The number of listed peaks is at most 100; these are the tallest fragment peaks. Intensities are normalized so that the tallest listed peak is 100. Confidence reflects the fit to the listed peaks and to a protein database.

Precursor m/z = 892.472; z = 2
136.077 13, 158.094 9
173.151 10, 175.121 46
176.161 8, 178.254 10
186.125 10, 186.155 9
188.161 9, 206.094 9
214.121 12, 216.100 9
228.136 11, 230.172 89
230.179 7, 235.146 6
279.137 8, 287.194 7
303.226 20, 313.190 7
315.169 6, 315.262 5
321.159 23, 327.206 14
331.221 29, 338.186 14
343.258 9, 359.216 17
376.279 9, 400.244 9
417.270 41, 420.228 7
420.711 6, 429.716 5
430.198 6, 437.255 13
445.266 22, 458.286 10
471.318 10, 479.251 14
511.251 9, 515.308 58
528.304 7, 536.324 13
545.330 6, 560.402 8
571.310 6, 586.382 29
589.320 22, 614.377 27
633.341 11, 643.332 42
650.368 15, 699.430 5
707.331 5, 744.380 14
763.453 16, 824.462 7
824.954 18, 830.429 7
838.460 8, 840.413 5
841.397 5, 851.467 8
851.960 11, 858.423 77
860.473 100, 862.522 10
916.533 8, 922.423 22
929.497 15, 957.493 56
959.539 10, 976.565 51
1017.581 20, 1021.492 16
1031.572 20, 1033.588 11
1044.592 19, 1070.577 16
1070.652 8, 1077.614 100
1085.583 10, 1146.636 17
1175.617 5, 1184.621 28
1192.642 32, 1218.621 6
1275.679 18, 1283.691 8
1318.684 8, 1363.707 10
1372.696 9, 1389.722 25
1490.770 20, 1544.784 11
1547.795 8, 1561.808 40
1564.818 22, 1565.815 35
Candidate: (+229.16)-TNM(+15.99)DTNVINVVYR [very high]
PTMs: a TMT 6/10/11-plex tag on the N-terminus and oxidation on M3 | Elemental formula: C73[13C]4H127N20[15N]O25S | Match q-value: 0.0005 | Protein: Ribosome hibernation promoting factor (hpf, B8FYZ1) | Neutral mass: 1782.929 Da | Residues whose order the peaks leave open: none
Assigned peaks: imm. Y = 136.08, y1-NH3 = 158.09, y1 = 175.12, intact tag = 230.17, a1 = 303.23, int(NVV) = 313.19, int(TNV) = 315.17, y2-NH3 = 321.16, int(NVI) = 327.21, b1 = 331.22, y2 = 338.19, a2 = 417.27, y3-NH3 = 420.23, int(DTNV) = 430.20, y3 = 437.26, b2 = 445.27, b3-CH4SO = 528.30, y4 = 536.32, y5-NH3 = 633.34, b4-CH4SO = 643.33, y5 = 650.37, b4 = 707.33, b5-CH4SO = 744.38, y6 = 763.45, b6-CH4SO = 858.42, parent-CH4SO^2 = 860.47, y7 = 862.52, b6 = 922.42, b7-CH4SO = 957.49, y8-NH3 = 959.54, y8 = 976.57, b7 = 1021.49, b8-CH4SO = 1070.58, y9 = 1077.61, y10-NH3 = 1175.62, b9-CH4SO = 1184.62, y10 = 1192.64, y11-CH4SO = 1275.68, b10-CH4SO = 1283.69, y12-CH4SO = 1389.72

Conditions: Sample from Desulfitobacterium hafniense DCB-2. The sample: strain: DCB-2; material: cells; extract: OFF-Gel peptide fraction; fraction: 07. The protease used was trypsin. The peptide ions were fragmented by HCD; the mass spectrometer was Orbitrap Fusion Lumos.